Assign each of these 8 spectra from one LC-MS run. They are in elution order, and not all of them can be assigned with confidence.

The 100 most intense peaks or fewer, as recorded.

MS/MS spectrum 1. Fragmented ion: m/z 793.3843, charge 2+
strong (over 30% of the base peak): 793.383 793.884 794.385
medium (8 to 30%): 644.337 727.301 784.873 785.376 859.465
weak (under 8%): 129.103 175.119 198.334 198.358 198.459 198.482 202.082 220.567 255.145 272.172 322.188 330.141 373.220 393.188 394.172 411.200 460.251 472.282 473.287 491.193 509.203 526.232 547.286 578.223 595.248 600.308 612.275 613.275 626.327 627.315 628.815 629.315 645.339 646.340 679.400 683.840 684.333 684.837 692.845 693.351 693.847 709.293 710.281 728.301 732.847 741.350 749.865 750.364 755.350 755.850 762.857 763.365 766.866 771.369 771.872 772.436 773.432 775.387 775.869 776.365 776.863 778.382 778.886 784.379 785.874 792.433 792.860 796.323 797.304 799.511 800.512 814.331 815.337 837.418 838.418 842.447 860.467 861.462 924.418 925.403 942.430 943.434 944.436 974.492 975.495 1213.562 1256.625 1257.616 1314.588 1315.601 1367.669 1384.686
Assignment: SNQN[Ammonia-loss]GKDSKPSSTPR 70%; or something else 30%
Neutral mass: 1584.754 Da
Peak identities:
y1	175.119
b2	202.082
y2-NH3	255.145
y2	272.172
b3	330.141
y3	373.220
int. QN[Ammonia-loss]GK	411.200
y4	460.251
y5	547.286
b6-NH3	595.248
b6	612.275
b6 isotope	613.275
y6-H2O	626.327
y6-NH3	627.315
y12++	628.815
y12++ isotope	629.315
y6	644.337
y6 isotope	645.339
y6 2nd isotope	646.340
y13-H2O++	683.840
y13-NH3++	684.333
y13-NH3++ isotope	684.837
y13++	692.845
y13++ isotope	693.351
y13++ 2nd isotope	693.847
b7-H2O	709.293
b7-NH3	710.281
b7	727.301
b7 isotope	728.301
y14-NH3++	741.350
y14++	749.865
y14++ isotope	750.364
y7	772.436
precursor-H2O++	784.379
precursor-NH3++	784.873
precursor-NH3++ isotope	785.376
precursor-NH3++ 2nd isotope	785.874
precursor++	793.383
precursor++ isotope	793.884
precursor++ 2nd isotope	794.385
b8-H2O	796.323
b8-NH3	797.304
b8	814.331
b8 isotope	815.337
y8	859.465
y8 isotope	860.467
b9-H2O	924.418
b9-NH3	925.403
b9	942.430
b9 isotope	943.434
b9 2nd isotope	944.436
y9	974.492
y9 isotope	975.495
y12	1256.625
b13	1314.588
b13 isotope	1315.601
y13-NH3	1367.669
y13	1384.686

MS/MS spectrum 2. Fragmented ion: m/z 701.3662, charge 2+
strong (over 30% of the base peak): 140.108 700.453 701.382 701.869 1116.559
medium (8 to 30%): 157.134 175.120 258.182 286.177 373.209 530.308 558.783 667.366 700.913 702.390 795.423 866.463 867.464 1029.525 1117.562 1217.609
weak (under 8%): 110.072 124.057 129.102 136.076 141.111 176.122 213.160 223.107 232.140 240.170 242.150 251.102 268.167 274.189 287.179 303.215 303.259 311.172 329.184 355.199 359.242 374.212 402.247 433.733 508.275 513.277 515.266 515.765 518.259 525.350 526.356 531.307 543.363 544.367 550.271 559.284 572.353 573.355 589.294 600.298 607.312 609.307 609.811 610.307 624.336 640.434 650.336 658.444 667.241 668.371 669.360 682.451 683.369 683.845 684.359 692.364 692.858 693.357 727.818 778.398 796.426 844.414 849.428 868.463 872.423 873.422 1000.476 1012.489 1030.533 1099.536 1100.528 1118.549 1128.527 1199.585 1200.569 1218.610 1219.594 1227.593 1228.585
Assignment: K[Propionyl]TSYAQHQQVR 80%; or [Propionyl]-KTSYAQHQQVR 10%
The peaks do not settle the modification site.
Organism: Homo sapiens | Neutral mass: 1400.718 Da
Peak identities (first sequence):
immonium H	110.072
immonium Y	136.076
a1	157.134
y1	175.120
y1 isotope	176.122
int. SY-CO	223.107
int. SY	251.102
a2	258.182
b2-H2O	268.167
y2	274.189
b2	286.177
b2 isotope	287.179
b3-H2O	355.199
b3	373.209
b3 isotope	374.212
y3	402.247
y7++	433.733
y4-NH3	513.277
y8++	515.266
y8++ isotope	515.765
b4-H2O	518.259
y4	530.308
y4 isotope	531.307
y9-NH3++	550.271
y9++	558.783
y9++ isotope	559.284
b5-H2O	589.294
y10-H2O++	600.298
b5	607.312
y10++	609.307
y10++ isotope	609.811
y10++ 2nd isotope	610.307
y5-NH3	650.336
y5	667.366
y5 isotope	668.371
precursor-H2O++	692.364
y6-NH3	778.398
y6	795.423
y6 isotope	796.426
y7-NH3	849.428
y7	866.463
y7 isotope	867.464
y7 2nd isotope	868.463
b7	872.423
b7 isotope	873.422
b8	1000.476
y8-NH3	1012.489
y8	1029.525
y8 isotope	1030.533
y9-NH3	1099.536
y9	1116.559
y9 isotope	1117.562
y10-H2O	1199.585
y10-NH3	1200.569
y10	1217.609
y10 isotope	1218.610

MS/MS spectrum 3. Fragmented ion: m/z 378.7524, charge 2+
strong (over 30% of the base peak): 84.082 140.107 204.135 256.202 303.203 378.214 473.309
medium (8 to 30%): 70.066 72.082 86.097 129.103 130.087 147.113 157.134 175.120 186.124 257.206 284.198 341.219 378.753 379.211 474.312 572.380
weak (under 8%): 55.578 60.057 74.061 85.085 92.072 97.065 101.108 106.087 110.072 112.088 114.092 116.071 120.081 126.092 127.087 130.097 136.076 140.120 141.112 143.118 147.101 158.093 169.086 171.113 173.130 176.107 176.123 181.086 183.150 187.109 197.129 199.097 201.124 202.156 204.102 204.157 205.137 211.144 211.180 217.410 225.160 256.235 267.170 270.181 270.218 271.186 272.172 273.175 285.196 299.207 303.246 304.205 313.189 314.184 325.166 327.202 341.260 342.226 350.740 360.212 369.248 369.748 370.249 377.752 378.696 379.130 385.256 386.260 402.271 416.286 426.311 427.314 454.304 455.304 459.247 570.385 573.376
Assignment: K[Propionyl]VGIVGK 90%
Calculated mass: 755.4905 Da | Organism: Homo sapiens | Neutral mass: 755.490 Da | Order not shown by the fragments: none
Peak identities:
immonium V	72.082
immonium K-NH3	84.082
immonium K-NH3 isotope	85.085
immonium L/I	86.097
immonium K	101.108
y1-H2O	129.103
y1-NH3	130.087
int. GI-CO	143.118
y1	147.113
a1	157.134
int. GI	171.113
y2-H2O	186.124
y2-NH3	187.109
y2	204.135
y2 isotope	205.137
a2	256.202
a2 isotope	257.206
b2-NH3	267.170
int. VGI	270.181
int. VGI isotope	271.186
b2	284.198
y3	303.203
y3 isotope	304.205
int. GIVG	327.202
b3	341.219
int. VGIV	369.248
precursor++	378.753
y4	416.286
a4	426.311
a4 isotope	427.314
b4	454.304
b4 isotope	455.304
y5	473.309
y5 isotope	474.312
y6	572.380

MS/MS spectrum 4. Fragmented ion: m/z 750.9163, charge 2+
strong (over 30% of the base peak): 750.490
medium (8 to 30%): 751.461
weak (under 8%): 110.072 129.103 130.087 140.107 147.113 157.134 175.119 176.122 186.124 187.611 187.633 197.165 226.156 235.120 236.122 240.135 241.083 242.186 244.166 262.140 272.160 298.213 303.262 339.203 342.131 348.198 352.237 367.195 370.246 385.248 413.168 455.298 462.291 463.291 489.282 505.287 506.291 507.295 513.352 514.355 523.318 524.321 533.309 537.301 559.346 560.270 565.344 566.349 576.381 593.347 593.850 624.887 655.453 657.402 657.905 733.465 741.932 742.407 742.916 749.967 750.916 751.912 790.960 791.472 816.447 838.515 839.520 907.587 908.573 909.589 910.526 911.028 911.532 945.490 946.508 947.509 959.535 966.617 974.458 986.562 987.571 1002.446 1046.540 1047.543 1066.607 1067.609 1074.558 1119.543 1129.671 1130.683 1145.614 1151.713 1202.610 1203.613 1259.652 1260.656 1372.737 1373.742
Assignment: KLNVTEQEK[Propionyl]IDK 90%
Calculated mass: 1499.8195 Da | Organism: Homo sapiens | Neutral mass: 1499.818 Da | Order not shown by the fragments: Q7-E8, K9-I10
Peak identities:
y1-H2O	129.103
y1-NH3	130.087
y1	147.113
b2	242.186
y2	262.140
b3-NH3	339.203
b4	455.298
y4	559.346
precursor-NH3++	742.407
precursor++	750.916
y6	816.447
y7	945.490
y8	1046.540
y8 isotope	1047.543
y9	1145.614
y10	1259.652
y10 isotope	1260.656
y11	1372.737
y11 isotope	1373.742

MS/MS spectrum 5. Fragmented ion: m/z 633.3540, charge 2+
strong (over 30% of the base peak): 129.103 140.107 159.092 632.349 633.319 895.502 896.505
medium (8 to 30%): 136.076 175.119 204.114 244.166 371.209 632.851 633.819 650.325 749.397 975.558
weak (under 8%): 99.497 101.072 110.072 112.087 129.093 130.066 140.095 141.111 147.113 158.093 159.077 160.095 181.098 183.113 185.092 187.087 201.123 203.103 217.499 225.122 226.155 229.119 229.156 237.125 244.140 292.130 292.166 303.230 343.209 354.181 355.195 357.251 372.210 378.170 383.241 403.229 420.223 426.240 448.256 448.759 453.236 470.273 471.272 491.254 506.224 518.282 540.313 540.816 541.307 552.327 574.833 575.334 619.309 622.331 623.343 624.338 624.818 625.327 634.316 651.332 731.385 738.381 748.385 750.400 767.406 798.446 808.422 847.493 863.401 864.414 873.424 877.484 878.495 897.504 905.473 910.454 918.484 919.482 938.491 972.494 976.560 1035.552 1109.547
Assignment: WK[Propionyl]PGSLASHVK 90%
Calculated mass: 1264.6928 Da | Organism: Homo sapiens | Neutral mass: 1264.693 Da | Order not shown by the fragments: G4-L6, H9-V10
Peak identities:
immonium H	110.072
y1-H2O	129.103
y1	147.113
int. AS	159.077
immonium W	159.092
immonium W isotope	160.095
int. SL-H2O	183.113
int. SL	201.123
y2-NH3	229.156
a2	343.209
b2-NH3	354.181
b2	371.209
b2 isotope	372.210
y3	383.241
y9++	448.256
y9++ isotope	448.759
y4	470.273
y4 isotope	471.272
y10++	540.313
y10++ isotope	540.816
y5	541.307
y8	798.446
y9-H2O	877.484
y9	895.502
y9 isotope	896.505
y9 2nd isotope	897.504

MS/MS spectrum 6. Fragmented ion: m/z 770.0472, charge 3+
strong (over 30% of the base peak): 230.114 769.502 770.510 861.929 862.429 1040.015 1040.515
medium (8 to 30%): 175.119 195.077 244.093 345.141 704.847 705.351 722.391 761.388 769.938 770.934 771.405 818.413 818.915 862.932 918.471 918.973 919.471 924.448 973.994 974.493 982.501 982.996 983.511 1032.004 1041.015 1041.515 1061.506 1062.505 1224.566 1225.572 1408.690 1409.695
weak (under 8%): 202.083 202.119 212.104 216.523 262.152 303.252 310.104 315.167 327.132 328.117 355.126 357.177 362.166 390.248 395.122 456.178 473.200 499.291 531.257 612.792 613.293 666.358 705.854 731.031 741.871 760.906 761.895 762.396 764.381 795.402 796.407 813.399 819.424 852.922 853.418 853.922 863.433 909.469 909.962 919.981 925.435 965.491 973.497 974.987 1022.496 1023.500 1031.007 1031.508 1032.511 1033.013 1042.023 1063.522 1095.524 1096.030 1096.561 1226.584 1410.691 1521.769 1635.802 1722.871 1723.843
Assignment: TQDQISNIK[Propionyl]YHEEFEKSR 90%
Calculated mass: 2307.1131 Da | Organism: Homo sapiens | Neutral mass: 2307.120 Da | Order not shown by the fragments: T1-Q2, F14-E15
Peak identities:
y1	175.119
int. SN	202.083
a2	202.119
b2-H2O	212.104
b2	230.114
int. QD	244.093
y2	262.152
int. ISN	315.167
b3-H2O	327.132
b3-NH3	328.117
b3	345.141
int. DQI	357.177
y3	390.248
b4-NH3	456.178
b4	473.200
int. SNIK[Propionyl]	499.291
y8++	531.257
y9++	612.792
y9++ isotope	613.293
y5	666.358
y10++	704.847
y10++ isotope	705.351
y10++ 2nd isotope	705.854
y11++	761.388
y11++ isotope	761.895
y11++ 2nd isotope	762.396
precursor-NH3+++	764.381
y6	795.402
y6 isotope	796.407
y12++	818.413
y12++ isotope	818.915
y12++ 2nd isotope	819.424
y13-H2O++	852.922
y13-NH3++	853.418
y13-NH3++ isotope	853.922
y13++	861.929
y13++ isotope	862.429
y13++ 2nd isotope	862.932
y13++ 3rd isotope	863.433
y14-H2O++	909.469
y14-H2O++ isotope	909.962
y14++	918.471
y14++ isotope	918.973
y14++ 2nd isotope	919.471
y7	924.448
y15-H2O++	973.497
y15-NH3++	973.994
y15-NH3++ isotope	974.493
y15-NH3++ 2nd isotope	974.987
y15++	982.501
y15++ isotope	982.996
y16-H2O++	1031.007
y16-NH3++	1031.508
y16-NH3++ isotope	1032.004
y16-NH3++ 2nd isotope	1032.511
y16-NH3++ 3rd isotope	1033.013
y16++	1040.015
y16++ isotope	1040.515
y16++ 2nd isotope	1041.015
y16++ 3rd isotope	1041.515
y8	1061.506
y8 isotope	1062.505
y17-NH3++	1095.524
y17-NH3++ isotope	1096.030
y9	1224.566
y9 isotope	1225.572
y9 2nd isotope	1226.584
y10	1408.690
y10 isotope	1409.695
y10 2nd isotope	1410.691
y11	1521.769
y12	1635.802
y13	1722.871

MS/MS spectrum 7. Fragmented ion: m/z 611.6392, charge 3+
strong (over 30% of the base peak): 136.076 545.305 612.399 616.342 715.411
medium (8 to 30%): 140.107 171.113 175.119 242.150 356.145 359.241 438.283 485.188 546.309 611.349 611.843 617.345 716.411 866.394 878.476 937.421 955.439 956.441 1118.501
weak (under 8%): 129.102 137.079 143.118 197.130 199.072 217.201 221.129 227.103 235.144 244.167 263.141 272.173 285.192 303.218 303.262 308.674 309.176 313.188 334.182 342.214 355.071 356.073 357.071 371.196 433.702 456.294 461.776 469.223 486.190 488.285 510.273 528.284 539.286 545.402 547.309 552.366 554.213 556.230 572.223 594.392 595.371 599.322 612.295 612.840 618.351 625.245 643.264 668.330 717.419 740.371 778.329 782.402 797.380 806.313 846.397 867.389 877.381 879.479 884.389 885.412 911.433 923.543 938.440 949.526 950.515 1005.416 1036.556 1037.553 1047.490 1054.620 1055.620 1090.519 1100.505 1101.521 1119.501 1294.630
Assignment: LGAAPEEESAYVAGEK[Propionyl]R 90%
Calculated mass: 1831.8952 Da | Organism: Homo sapiens | Neutral mass: 1831.896 Da | Order not shown by the fragments: L1-G2, P5-E6, E8-A10
Peak identities:
immonium Y	136.076
immonium Y isotope	137.079
a2	143.118
b2	171.113
y1	175.119
int. PE	227.103
int. YV-CO	235.144
b3	242.150
int. YV	263.141
a4	285.192
y5++	308.674
y5++ isotope	309.176
b4	313.188
y2-NH3	342.214
int. PEE	356.145
y2	359.241
int. GEK[Propionyl]	371.196
int. PEEE	485.188
int. PEEE isotope	486.190
y3	488.285
y4-NH3	528.284
b6	539.286
y4	545.305
y4 isotope	546.309
y4 2nd isotope	547.309
int. PEEES	572.223
y5-NH3	599.322
y5	616.342
y5 isotope	617.345
y5 2nd isotope	618.351
b7	668.330
y6	715.411
y6 isotope	716.411
y6 2nd isotope	717.419
b9-H2O	866.394
y7	878.476
y7 isotope	879.479
b10-H2O	937.421
b10	955.439
b10 isotope	956.441
b11	1118.501
b11 isotope	1119.501
y11	1294.630

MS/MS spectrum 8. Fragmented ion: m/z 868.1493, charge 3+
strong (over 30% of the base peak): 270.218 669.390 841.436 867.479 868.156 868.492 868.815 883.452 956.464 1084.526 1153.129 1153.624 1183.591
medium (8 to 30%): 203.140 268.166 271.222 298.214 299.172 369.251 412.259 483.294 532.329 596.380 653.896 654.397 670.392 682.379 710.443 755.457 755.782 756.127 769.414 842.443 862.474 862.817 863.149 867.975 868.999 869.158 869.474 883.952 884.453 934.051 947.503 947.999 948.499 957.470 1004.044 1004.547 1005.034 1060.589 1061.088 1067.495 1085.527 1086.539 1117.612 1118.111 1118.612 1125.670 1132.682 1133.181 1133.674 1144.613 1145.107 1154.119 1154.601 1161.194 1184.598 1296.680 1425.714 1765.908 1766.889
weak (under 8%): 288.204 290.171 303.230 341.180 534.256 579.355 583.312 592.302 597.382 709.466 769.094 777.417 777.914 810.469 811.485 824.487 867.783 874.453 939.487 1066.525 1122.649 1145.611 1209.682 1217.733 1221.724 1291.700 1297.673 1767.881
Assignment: K[Propionyl]IANLLKPDKEIVQDGDHMIIR 90%
Calculated mass: 2601.4312 Da | Organism: Homo sapiens | Neutral mass: 2601.426 Da | Order not shown by the fragments: P8-D9, G16-D17, M19-I20, I21-R22
Peak identities:
a2	270.218
a2 isotope	271.222
y2	288.204
b2	298.214
int. IAN	299.172
b3	369.251
int. IANL	412.259
b4	483.294
y4	532.329
y9-NH3++	534.256
b5-NH3	579.355
int. PDKEI	583.312
y10++	592.302
b5	596.380
b5 isotope	597.382
b11++	653.896
b11++ isotope	654.397
y5	669.390
y5 isotope	670.392
int. PDKEIV	682.379
b6	709.466
b12++	710.443
y13++	777.417
y13++ isotope	777.914
y7	841.436
y7 isotope	842.443
precursor-NH3+++	862.474
precursor+++	868.156
precursor+++ isotope	868.492
y15-H2O++	874.453
y15++	883.452
y15++ isotope	883.952
y15++ 2nd isotope	884.453
y16++	947.503
y16++ isotope	947.999
y16++ 2nd isotope	948.499
y8	956.464
y8 isotope	957.470
y17++	1004.044
y17++ isotope	1004.547
y18++	1060.589
y18++ isotope	1061.088
y9-H2O	1066.525
y9-NH3	1067.495
y9	1084.526
y9 isotope	1085.527
y9 2nd isotope	1086.539
y19++	1117.612
y19++ isotope	1118.111
y19++ 2nd isotope	1118.612
y20-NH3++	1144.613
y20-NH3++ isotope	1145.107
y20-NH3++ 2nd isotope	1145.611
y20++	1153.129
y20++ isotope	1153.624
y20++ 2nd isotope	1154.119
y10	1183.591
y10 isotope	1184.598
y21++	1209.682
y11	1296.680
y11 isotope	1297.673
y12	1425.714
y15	1765.908

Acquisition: In terms of species, the sample is from Homo sapiens. The sample: strain: U2OS; material: cells (histone gel bands from total extract). Enzyme used for proteolysis: trypsin. Instrument and fragmentation method: Q Exactive HF, HCD.